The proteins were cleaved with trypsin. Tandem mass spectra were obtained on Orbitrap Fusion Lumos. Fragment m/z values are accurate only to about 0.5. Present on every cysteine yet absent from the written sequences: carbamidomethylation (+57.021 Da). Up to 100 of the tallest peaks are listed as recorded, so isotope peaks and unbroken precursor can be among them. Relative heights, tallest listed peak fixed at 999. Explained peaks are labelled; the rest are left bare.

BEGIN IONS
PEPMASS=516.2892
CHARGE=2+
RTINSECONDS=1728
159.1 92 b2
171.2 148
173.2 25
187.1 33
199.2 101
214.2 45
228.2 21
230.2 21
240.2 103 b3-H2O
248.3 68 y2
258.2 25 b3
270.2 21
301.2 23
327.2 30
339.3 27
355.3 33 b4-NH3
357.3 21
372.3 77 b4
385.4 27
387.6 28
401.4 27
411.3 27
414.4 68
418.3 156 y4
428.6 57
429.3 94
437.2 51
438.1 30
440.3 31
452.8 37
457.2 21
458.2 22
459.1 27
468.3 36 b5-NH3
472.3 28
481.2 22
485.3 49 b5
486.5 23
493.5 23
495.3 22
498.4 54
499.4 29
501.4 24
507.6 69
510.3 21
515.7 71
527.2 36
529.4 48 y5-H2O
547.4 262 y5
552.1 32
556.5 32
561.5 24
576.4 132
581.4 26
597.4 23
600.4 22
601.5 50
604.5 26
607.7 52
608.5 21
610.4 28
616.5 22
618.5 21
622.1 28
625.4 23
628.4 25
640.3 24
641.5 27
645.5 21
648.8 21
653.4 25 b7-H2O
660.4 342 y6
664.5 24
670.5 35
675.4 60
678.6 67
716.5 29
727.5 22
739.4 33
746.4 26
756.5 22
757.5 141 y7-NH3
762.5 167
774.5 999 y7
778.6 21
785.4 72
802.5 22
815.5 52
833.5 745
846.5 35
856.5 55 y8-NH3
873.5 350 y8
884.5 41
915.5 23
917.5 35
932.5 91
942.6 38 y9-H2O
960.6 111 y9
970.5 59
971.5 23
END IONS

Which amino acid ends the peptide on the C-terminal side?
That is lysine (K).

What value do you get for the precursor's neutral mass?
1030.564 Da, from (m/z − 1.00728) × 2.

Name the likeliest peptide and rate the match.
- ASVNLEGITK, probability 0.99

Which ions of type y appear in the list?
y2, y4, y5, y6, y7, y8 and y9.